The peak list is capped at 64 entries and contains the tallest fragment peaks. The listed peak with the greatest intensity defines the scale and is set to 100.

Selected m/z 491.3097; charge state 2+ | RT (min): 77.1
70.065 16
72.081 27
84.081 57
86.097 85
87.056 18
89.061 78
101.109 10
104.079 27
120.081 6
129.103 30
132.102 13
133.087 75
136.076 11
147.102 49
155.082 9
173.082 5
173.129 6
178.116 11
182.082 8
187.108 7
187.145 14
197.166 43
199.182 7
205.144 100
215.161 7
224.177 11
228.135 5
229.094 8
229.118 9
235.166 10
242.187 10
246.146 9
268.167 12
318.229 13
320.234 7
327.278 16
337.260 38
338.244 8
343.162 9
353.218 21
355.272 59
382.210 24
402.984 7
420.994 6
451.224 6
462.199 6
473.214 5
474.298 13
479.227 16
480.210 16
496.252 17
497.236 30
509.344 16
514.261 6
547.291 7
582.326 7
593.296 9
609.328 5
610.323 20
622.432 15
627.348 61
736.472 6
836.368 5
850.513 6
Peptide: KLIPGLNNL - 0.99
Formula: C45H80N12O12; Mass error: +3.0 ppm; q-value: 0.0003; Protein match: Short transient receptor potential channel 4-associated protein (TRPC4AP, Q8TEL6); Location: 415-423; Protein's organism: Homo sapiens; Precursor neutral mass: 980.605 Da; Order taken from the database: K1-L2, P4-G5
Ion assignments:
- y1, 132.102
- y2, 246.146
- y6, 627.348
- b2, 242.187
- b3, 355.272
- b5, 509.344
- b6, 622.432
- b7, 736.472
- b8, 850.513
- y2-H2O, 228.135
- y2-NH3, 229.118
- y3-NH3, 343.162
- y6-NH3, 610.323
- b2-H2O, 224.177
- b3-H2O, 337.260
- b3-NH3, 338.244
- a1, 101.109
- a3, 327.278
- IPG internal, 268.167
- PGLN internal, 382.210
- PGLNN internal, 496.252
- Imm-P, 70.065
- Imm-K-NH3, 84.081
- Imm-L/I, 86.097
- Imm-N, 87.056

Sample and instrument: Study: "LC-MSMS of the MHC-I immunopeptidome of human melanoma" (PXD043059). Source species: Homo sapiens. Sample conditions: extract: MHC class I immunoprecipitated peptides. There was no protease digestion in this experiment. The instrument used was orbitrap.